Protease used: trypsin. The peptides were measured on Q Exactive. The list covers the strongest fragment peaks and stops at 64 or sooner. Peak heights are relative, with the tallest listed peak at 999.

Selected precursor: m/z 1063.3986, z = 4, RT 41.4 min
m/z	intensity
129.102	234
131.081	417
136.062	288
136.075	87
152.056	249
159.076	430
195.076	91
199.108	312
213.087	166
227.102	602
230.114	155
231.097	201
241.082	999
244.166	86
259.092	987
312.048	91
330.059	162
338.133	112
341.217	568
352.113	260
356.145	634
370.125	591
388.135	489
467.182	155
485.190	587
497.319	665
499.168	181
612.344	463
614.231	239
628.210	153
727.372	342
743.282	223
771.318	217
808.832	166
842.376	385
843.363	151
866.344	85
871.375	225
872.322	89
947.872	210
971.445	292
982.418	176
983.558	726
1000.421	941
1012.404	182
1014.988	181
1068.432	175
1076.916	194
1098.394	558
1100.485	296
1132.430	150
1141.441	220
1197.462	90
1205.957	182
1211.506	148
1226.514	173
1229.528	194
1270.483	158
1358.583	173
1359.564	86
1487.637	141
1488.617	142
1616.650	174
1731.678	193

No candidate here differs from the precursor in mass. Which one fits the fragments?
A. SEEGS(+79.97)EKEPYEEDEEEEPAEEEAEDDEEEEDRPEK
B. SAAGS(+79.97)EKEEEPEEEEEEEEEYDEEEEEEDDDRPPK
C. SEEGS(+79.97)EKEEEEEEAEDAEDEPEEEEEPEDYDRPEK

Pick B, SAAGS(+79.97)EKEEEPEEEEEEEEEYDEEEEEEDDDRPPK.

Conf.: 99%
Annotated peaks: 241.08 [internal-EE-18], 259.09 [internal-EE], 1000.42 [b10-98], 497.32 [y4], 356.15 [b7^2+], 227.10 [internal-EP], 370.13 [internal-EEE-18], 485.19 [b9^2+], 341.22 [y3], 1098.39 [b10], 388.14 [internal-EEE], 612.34 [y5], 159.08 [b2], 131.08 [a2], 727.37 [y6], 199.11 [internal-EP-28], 1100.49 [y9], 971.45 [y8], 614.23 [internal-PEEEE], 129.10 [y1-18], 871.38 [b9-98], 1141.44 [y18^2+], 947.87 [y15^2+], 231.10 [internal-EE-28], 1229.53 [y10], 1076.92 [y17^2+], 1731.68 [y14], 1012.40 [y16^2+], 1205.96 [y19^2+], 1616.65 [y13], 1358.58 [y11], 1226.51 [b12-98], 808.83 [y13^2+], 1270.48 [y20^2+], 230.11 [b3], 1132.43 [y18-18^2+], 1211.51 [y10-18], 1197.46 [y19-17^2+], 136.08 [immonium Y], 244.17 [y2], 866.34 [y14^2+]